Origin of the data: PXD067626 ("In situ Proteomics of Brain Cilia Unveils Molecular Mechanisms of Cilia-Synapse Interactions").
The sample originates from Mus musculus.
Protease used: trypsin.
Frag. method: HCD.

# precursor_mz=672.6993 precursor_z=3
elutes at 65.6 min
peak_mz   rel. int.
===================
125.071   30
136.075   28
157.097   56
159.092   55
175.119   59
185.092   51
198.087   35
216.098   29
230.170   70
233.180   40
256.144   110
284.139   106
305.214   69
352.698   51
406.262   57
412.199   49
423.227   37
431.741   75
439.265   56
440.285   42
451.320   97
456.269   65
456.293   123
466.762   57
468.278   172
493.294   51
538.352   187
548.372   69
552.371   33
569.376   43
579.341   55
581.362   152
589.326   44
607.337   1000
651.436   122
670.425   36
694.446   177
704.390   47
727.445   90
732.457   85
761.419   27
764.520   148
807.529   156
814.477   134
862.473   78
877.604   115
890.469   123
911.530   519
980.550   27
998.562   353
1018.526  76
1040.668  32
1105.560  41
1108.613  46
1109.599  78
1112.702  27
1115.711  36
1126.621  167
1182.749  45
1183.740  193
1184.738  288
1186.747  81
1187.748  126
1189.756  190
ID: (tmtpro)-TSNPWQSPSGTLPALR
Probability correct: 0.99
Modifications: a TMTpro tag on the N-terminus; Molecular formula: C83[13C]7H143N23[15N]2O27; Monoisotopic mass: 2015.0761 Da; Precursor mass error: -0.0 ppm; Matched intensity: 57%; Source protein: Metaxin-1 (Mtx1, P47802); Position in protein: 42-57; Species: Mus musculus; Residues the ladder does not order: P13-L15
Fragment annotation:
b3	607.34
y9	911.53
y10	998.56
y11	1126.62
y8	814.48
y4	456.29
b5	890.47
int. PW-CO	256.14
int. PW	284.14
y7	727.45
y11-NH3	1109.60
a5	862.47
b6	1018.53
cleaved tag	305.21
y9 2+	456.27
y1	175.12
b1	406.26
int. SP-CO	157.10
y4-NH3	439.27
imm W	159.09
a3	579.34
int. SP	185.09
b2	493.29
int. PWQ	412.20
b4	704.39
y11-H2O	1108.61
b3-H2O	589.33
y5	569.38
b7	1105.56
y6	670.43
int. QS-H2O	198.09
int. QS	216.10
y10-H2O	980.55